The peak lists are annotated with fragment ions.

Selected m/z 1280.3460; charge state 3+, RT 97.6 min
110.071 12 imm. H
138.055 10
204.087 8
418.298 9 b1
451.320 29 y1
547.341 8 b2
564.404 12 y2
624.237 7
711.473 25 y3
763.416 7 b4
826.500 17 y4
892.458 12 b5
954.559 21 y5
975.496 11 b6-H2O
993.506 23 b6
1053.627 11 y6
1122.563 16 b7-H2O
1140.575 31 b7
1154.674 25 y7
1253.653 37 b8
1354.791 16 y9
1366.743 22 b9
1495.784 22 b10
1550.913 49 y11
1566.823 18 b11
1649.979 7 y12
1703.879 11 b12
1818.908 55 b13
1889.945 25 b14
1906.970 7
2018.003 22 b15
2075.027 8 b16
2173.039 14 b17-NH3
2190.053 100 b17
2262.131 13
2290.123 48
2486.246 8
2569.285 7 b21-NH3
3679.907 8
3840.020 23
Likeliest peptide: [TMTpro]-LESEETFILEAHDAQGDVPVTVTVQDFLK[TMTpro] (prob. 99%)
Modifications: a TMTpro tag on the N-terminus and a TMTpro tag on K29
Calculated monoisotopic mass: 3838.0173 Da
Backbone bonds with an ion: 25 of 28
Species: Rattus norvegicus
Precursor neutral mass: 3838.016 Da
Residues the ladder does not order: S3-E4, P19-V20, T21-V22

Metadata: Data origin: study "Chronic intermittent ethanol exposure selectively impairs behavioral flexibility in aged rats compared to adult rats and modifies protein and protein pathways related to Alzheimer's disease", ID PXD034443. Sample source (organism): Rattus norvegicus. The sample: material: hippocampus; time: aged (70 weeks old at start); tmt mix: ethanol gavage and water gavage rats; fraction: 19. Proteolysis: trypsin. Recorded on Q Exactive HF.